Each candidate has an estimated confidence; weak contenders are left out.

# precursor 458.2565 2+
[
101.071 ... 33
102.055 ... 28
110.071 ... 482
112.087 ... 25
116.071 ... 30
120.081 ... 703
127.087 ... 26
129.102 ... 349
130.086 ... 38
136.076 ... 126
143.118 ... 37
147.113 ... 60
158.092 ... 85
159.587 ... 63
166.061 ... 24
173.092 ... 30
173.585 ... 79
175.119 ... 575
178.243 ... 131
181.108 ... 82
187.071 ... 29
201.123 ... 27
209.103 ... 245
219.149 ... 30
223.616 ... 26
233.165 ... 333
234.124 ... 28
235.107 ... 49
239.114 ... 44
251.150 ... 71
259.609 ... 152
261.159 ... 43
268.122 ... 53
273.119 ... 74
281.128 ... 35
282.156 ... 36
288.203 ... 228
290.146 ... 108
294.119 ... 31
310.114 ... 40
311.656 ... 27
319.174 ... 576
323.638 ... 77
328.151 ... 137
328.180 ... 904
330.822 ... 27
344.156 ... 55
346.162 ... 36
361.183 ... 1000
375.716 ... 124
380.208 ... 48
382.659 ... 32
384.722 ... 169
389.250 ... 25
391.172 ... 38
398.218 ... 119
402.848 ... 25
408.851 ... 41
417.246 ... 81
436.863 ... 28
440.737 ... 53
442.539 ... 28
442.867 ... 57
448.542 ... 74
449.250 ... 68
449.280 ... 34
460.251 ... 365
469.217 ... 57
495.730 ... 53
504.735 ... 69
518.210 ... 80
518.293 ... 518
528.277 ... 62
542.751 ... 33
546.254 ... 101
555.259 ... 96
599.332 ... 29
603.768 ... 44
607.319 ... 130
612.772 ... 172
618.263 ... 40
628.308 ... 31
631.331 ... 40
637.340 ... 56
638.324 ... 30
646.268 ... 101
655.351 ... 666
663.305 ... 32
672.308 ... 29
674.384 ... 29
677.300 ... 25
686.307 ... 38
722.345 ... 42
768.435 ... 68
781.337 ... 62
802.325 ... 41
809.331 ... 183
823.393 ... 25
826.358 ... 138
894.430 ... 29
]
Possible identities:
1) FLHTEIR, 99%
Elemental formula: C42H66N12O11; Explained intensity: 50%; Bonds covered: 6 of 6; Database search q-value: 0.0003; Protein match: Presequence protease, mitochondrial (PITRM1, Q5JRX3); Location: 894-900; Measured neutral mass: 914.498 Da; Residues the ladder does not order: none
Labelled peaks:
| m/z | ion |
|---|---|
| 175.12 | y1+ |
| 288.20 | y2+ |
| 417.25 | y3+ |
| 518.29 | y4+ |
| 655.35 | y5+ |
| 328.18 | y5++ |
| 768.44 | y6+ |
| 384.72 | y6++ |
| 261.16 | b2+ |
| 398.22 | b3+ |
| 628.31 | b5+ |
| 158.09 | y1-NH3+ |
| 637.34 | y5-H2O+ |
| 638.32 | y5-NH3+ |
| 319.17 | y5-H2O++ |
| 375.72 | y6-H2O++ |
| 380.21 | b3-H2O+ |
| 233.17 | a2+ |
| 449.25 | parent-H2O++ |
| 239.11 | HT internal |
| 251.15 | LH internal |
| 102.06 | E immonium |
| 110.07 | H immonium |
| 112.09 | R-NH3 immonium |
| 120.08 | F immonium |
Probable second peptide in the scan: HAHGDQYKATDFVADR [z=4] - b2+ 209.10, y2+ 290.15, b3+ 346.16, y3+ 361.18, y4+ 460.25, b5+ 518.21, y5+ 607.32, b6+ 646.27, y6+ 722.35, b7+ 809.33, y7+ 823.39, y8+ 894.43

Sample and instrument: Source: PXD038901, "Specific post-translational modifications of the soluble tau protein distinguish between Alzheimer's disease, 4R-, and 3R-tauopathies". The sample comes from Homo sapiens. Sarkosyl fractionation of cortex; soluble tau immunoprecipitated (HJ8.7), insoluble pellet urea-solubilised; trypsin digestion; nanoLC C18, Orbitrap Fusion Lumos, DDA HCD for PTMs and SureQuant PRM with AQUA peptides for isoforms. Sample details: material: post mortem brain cortex. For digestion, trypsin was used. Acquisition: HCD on Orbitrap Fusion Lumos.